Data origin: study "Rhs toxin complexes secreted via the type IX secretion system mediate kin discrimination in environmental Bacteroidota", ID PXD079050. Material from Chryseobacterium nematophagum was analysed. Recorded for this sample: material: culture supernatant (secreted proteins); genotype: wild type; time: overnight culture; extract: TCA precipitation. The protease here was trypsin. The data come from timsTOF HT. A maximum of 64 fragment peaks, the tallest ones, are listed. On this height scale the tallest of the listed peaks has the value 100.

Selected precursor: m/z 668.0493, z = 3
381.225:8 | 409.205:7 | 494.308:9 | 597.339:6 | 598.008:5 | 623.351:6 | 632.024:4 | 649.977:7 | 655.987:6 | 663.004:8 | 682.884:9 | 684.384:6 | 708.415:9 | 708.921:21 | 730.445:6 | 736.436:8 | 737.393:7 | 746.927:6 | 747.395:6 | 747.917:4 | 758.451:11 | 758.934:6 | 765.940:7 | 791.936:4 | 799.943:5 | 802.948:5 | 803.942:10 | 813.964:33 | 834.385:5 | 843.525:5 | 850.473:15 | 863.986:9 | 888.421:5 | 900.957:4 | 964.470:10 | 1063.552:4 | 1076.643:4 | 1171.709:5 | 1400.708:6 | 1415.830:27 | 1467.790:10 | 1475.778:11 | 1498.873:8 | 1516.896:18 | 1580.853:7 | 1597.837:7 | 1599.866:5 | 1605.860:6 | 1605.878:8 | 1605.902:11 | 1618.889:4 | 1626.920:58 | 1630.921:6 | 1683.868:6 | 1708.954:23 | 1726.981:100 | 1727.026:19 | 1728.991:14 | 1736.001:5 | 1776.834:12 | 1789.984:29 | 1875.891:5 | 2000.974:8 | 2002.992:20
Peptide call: LVYPNPFTNILNIKEVK (fairly high, 90%)
Precursor mass error: -1.9 ppm; Share of listed intensity explained: 24%; Bond coverage: 6 of 16; Protein match: T9SS C-terminal target domain-containing protein (D1632_04245, A0A3M7LGH3); Residues: 486-502; Protein's organism: Chryseobacterium nematophagum; Order taken from the database: L1-V2, P4-N5, P6-F7, T8-I10, N12-K17
Ions assigned:
381.225:8 unassigned | 409.205:7 unassigned | 494.308:9 unassigned | 597.339:6 unassigned | 598.008:5 unassigned | 623.351:6 unassigned | 632.024:4 unassigned | 649.977:7 unassigned | 655.987:6 unassigned | 663.004:8 unassigned | 682.884:9 unassigned | 684.384:6 unassigned | 708.415:9 y12++ | 708.921:21 unassigned | 730.445:6 y6 | 736.436:8 unassigned | 737.393:7 unassigned | 746.927:6 unassigned | 747.395:6 unassigned | 747.917:4 unassigned | 758.451:11 unassigned | 758.934:6 unassigned | 765.940:7 unassigned | 791.936:4 unassigned | 799.943:5 unassigned | 802.948:5 unassigned | 803.942:10 unassigned | 813.964:33 y14++ | 834.385:5 unassigned | 843.525:5 y7 | 850.473:15 unassigned | 863.986:9 unassigned | 888.421:5 unassigned | 900.957:4 unassigned | 964.470:10 unassigned | 1063.552:4 unassigned | 1076.643:4 unassigned | 1171.709:5 y10 | 1400.708:6 unassigned | 1415.830:27 y12 | 1467.790:10 unassigned | 1475.778:11 unassigned | 1498.873:8 unassigned | 1516.896:18 unassigned | 1580.853:7 unassigned | 1597.837:7 unassigned | 1599.866:5 unassigned | 1605.860:6 unassigned | 1605.878:8 unassigned | 1605.902:11 unassigned | 1618.889:4 unassigned | 1626.920:58 y14 | 1630.921:6 unassigned | 1683.868:6 unassigned | 1708.954:23 unassigned | 1726.981:100 unassigned | 1727.026:19 unassigned | 1728.991:14 unassigned | 1736.001:5 unassigned | 1776.834:12 unassigned | 1789.984:29 y15 | 1875.891:5 unassigned | 2000.974:8 unassigned | 2002.992:20 unassigned